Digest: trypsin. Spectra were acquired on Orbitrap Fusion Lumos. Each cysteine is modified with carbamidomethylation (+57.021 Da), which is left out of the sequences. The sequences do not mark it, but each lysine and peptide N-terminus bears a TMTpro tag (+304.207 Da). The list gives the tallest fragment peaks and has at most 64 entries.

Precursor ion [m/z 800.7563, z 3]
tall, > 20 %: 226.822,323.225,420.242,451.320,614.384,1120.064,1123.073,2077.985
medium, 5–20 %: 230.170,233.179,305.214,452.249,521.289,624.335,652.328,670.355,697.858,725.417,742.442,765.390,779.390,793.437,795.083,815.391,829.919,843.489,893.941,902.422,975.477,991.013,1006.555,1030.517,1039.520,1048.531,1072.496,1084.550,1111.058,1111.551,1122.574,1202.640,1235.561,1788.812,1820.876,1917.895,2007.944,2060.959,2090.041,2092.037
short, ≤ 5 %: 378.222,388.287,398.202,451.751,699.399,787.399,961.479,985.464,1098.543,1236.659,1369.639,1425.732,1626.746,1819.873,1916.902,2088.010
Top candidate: N[Deamidated]TMYNGTSQSAARYVK (prob. 0.30)
Annotation: 305.214 (cleaved tag) | 420.242 (b1) | 451.320 (y1) | 521.289 (b2) | 624.335 (a3) | 652.328 (b3) | 699.399 (y10-NH3²⁺) | 787.399 (a4) | 793.437 (y12²⁺) | 795.083 (precursor-NH3³⁺) | 815.391 (b4) | 975.477 (b15²⁺) | 991.013 (y15²⁺)